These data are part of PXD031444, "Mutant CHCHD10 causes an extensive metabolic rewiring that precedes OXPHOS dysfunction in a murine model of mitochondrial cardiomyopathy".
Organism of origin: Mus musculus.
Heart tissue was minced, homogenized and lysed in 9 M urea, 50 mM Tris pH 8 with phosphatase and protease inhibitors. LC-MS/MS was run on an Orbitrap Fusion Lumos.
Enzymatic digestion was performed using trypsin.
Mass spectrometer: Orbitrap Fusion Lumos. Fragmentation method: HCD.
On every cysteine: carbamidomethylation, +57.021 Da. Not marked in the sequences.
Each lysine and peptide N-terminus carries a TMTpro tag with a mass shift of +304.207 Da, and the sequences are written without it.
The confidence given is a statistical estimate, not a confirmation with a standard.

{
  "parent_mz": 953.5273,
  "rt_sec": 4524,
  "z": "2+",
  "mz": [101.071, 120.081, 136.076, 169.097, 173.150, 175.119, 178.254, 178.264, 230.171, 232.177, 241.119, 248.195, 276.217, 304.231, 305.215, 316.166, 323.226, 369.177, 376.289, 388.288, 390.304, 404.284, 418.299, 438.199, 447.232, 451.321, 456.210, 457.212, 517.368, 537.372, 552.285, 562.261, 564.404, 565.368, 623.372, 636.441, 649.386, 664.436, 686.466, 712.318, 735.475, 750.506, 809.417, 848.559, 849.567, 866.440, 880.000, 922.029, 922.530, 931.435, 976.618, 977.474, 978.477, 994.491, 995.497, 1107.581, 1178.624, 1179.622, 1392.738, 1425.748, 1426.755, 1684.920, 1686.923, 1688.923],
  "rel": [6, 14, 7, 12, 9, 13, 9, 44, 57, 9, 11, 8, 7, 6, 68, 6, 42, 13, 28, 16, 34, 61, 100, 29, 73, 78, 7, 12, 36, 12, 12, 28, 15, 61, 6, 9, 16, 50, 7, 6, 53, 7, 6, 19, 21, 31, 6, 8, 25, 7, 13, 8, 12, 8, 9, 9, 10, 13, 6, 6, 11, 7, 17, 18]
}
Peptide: LFVALQGCM(+15.99)DK
Confidence: 99%
Next best: n/a
PTMs: oxidation on M9 | Molecular formula: C72[13C]14H142N16[15N]4O23S2 | Calculated mass: 1905.0349 Da | Precursor mass error: +2.7 ppm | Explained intensity: 46% | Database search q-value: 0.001 | Protein: Very long-chain specific acyl-CoA dehydrogenase, mitochondrial (Acadvl, P50544) | Position in protein: 471-481 | Species: Mus musculus | Residues the ladder does not order: G7-D10
Assignments:
- 101.07: immonium Q
- 120.08: immonium F
- 305.22: cleaved tag
- 390.30: a1
- 418.30: b1
- 451.32: y1
- 457.21: y5-NH3²⁺
- 537.37: a2
- 565.37: b2
- 636.44: a3
- 649.39: y3-CH4SO
- 664.44: b3
- 735.48: b4
- 809.42: y4-CH4SO
- 848.56: b5
- 866.44: y5-CH4SO
- 976.62: b6
- 994.49: y6-CH4SO
- 995.50: y6-CH4SO+i
- 1107.58: y7-CH4SO
- 1178.62: y8-CH4SO
- 1179.62: y8-CH4SO+i